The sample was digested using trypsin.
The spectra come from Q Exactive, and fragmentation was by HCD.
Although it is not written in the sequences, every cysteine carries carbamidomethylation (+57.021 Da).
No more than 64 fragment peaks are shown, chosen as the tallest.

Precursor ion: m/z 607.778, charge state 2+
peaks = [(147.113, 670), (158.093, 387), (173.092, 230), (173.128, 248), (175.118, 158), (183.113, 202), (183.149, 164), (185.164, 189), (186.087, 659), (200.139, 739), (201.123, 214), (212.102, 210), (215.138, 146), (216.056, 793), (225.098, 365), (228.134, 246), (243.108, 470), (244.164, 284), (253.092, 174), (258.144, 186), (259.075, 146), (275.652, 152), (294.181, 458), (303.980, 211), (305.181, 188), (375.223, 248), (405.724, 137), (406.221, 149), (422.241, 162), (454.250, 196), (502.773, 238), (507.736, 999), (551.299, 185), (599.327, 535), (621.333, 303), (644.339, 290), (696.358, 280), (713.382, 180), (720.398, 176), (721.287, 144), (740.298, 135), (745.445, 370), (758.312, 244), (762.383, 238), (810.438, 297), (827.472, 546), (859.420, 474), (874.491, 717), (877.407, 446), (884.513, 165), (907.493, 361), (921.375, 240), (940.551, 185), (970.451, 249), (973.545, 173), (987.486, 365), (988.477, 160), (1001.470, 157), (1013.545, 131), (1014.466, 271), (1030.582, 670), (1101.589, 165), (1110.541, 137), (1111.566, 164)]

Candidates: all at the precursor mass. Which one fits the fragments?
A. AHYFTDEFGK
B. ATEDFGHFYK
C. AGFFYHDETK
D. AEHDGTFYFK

Option D: AEHDGTFYFK. Tally of matched b and y ions: 1 for A, 3 for B, 1 for C and 8 for D.

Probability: 99%
Peak assignments: 147.11 y_1 | 294.18 y_2 | 762.38 y_6 | 877.41 y_7 | 1014.47 y_8 | 507.74 y_8^2+ | 758.31 b_7 | 921.38 b_8 | 740.30 b_7-H2O | 173.09 a_2